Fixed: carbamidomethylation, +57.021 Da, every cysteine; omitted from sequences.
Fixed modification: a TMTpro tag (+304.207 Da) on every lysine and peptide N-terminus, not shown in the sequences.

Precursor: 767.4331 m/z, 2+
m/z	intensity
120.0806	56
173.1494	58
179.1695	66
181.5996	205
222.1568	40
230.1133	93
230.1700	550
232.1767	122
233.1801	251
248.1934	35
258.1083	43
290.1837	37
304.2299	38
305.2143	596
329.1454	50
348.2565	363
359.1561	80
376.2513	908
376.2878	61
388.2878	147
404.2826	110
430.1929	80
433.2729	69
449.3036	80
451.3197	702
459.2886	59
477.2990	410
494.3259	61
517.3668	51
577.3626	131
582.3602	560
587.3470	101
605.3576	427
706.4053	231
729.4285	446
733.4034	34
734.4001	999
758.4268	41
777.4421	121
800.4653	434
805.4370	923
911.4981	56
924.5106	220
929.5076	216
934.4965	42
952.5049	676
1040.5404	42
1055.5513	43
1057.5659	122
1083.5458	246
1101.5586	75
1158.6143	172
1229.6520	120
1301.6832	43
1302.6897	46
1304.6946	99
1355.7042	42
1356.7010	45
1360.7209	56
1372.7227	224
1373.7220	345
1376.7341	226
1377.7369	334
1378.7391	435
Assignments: y1 (451.32); y2 (582.36); y3 (729.43); y4 (800.47); y5 (929.51); y6 (1057.57); y7 (1158.61); b1 (376.25); b2 (477.30); b3 (605.36); b4 (734.40); b5 (805.44); b6 (952.50); b7 (1083.55); y5-H2O (911.50); y6-NH3 (1040.54); b2-H2O (459.29); b3-H2O (587.35); b6-H2O (934.50); a1 (348.26); a2 (449.30); a3 (577.36); a4 (706.41); a5 (777.44); a6 (924.51); a7 (1055.55); prec-H2O++ (758.43); int TQ (230.11); int QE (258.11); int QEA (329.15); int TQE (359.16); int TQEA (430.19); Imm-F (120.08); whole tag (305.21)
Peptide candidates:
  ATQEAFMK, high
Modified residues: only the fixed ones; Mass error: -0.1 ppm; Matched intensity: 71%; Cleavages seen: 7 of 7; Residues whose order the peaks leave open: none

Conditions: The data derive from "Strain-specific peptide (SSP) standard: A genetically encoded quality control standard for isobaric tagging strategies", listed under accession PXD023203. Derived from Mus musculus. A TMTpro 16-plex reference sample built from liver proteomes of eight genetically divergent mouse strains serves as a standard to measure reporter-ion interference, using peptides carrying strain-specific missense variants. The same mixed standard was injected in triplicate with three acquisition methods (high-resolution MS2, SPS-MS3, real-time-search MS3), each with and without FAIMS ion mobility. Recorded for this sample: material: liver; mixed channels: liver from 8 mouse strains (129S1/SvImJ, A/J, C57BL/6J, CAST/EiJ, NOD/ShiLtJ, NZO/HlLtJ, PWK/PhJ, WSB/EiJ). Protein digestion was performed with trypsin. Acquisition: HCD on Orbitrap Eclipse.